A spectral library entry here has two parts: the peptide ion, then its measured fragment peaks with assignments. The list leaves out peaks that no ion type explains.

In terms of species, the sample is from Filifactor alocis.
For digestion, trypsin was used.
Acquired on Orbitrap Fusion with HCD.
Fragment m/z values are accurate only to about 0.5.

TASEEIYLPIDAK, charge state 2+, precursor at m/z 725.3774
145.1 <298> [a2]
147.0 <73> [y1]
173.1 <290> [b2]
242.0 <96> [b3-H2O]
260.1 <106> [b3]
333.2 <158> [y3]
371.1 <119> [b4-H2O]
389.2 <93> [b4]
500.2 <181> [b5-H2O]
518.3 <187> [b5]
525.3 <150> [y5-H2O]
543.4 <890> [y5]
544.3 <298> [y5 13C]
613.2 <71> [b6-H2O]
630.4 <92> [y11-H2O++]
631.2 <100> [b6]
638.5 <66> [y6-H2O]
656.4 <328> [y6]
657.4 <94> [y6 13C]
716.4 <193> [parent-H2O++]
819.3 <999> [y7]
820.3 <416> [y7 13C]
932.4 <403> [y8]
933.5 <161> [y8 13C]
1061.5 <305> [y9]
1062.4 <142> [y9 13C]
1190.4 <79> [y10]
1277.5 <249> [y11]
1278.6 <159> [y11 13C]
Confidence in the match: 0.99

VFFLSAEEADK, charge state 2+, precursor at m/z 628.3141
147.1 <50> [y1]
219.1 <999> [a2]
247.1 <636> [b2]
262.1 <70> [y2]
333.1 <131> [y3]
394.1 <174> [b3]
395.2 <44> [b3 13C]
444.1 <36> [y4-H2O]
462.1 <90> [y4]
662.2 <173> [y6]
663.1 <31> [y6 13C]
731.2 <48> [y7-H2O]
749.3 <799> [y7]
750.2 <276> [y7 13C]
862.3 <491> [y8]
863.4 <172> [y8 13C]
1009.4 <947> [y9]
1010.4 <381> [y9 13C]
1156.4 <118> [y10]
1157.4 <74> [y10 13C]
Confidence in the match: 0.99

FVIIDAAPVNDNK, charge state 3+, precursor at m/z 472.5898
147.1 <103> [y1]
219.1 <397> [a2]
244.0 <94> [y2-NH3]
247.0 <276> [b2]
261.1 <386> [y2]
342.2 <170> [b3-H2O]
343.7 <710> [y6++]
360.0 <137> [b3]
376.1 <113> [y3]
490.2 <497> [y4]
491.2 <90> [y4 13C]
588.4 <214> [b5]
589.3 <382> [y5]
590.3 <76> [y5 13C]
659.3 <91> [b6]
668.3 <65> [y6-H2O]
686.2 <999> [y6]
687.2 <383> [y6 13C]
943.3 <112> [y9]
Confidence in the match: 0.99

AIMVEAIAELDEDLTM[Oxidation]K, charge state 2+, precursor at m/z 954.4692
185.1 <515> [b2]
316.2 <614> [b3]
615.3 <952> [b6]
623.3 <695> [y5]
1109.4 <999> [y9]
1364.6 <893> [y12]
Confidence in the match: 0.95

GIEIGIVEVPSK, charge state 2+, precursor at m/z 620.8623
143.0 <518> [a2]
147.0 <245> [y1]
171.0 <570> [b2]
300.1 <585> [b3]
331.1 <556> [y3]
385.2 <113> [a4]
430.3 <215> [y4]
442.2 <112> [a5]
470.3 <139> [b5]
559.2 <291> [y5]
658.2 <517> [y6]
771.3 <175> [y7]
828.4 <999> [y8]
829.4 <313> [y8 13C]
941.4 <346> [y9]
942.4 <239> [y9 13C]
1070.4 <161> [y10]
Confidence in the match: 0.99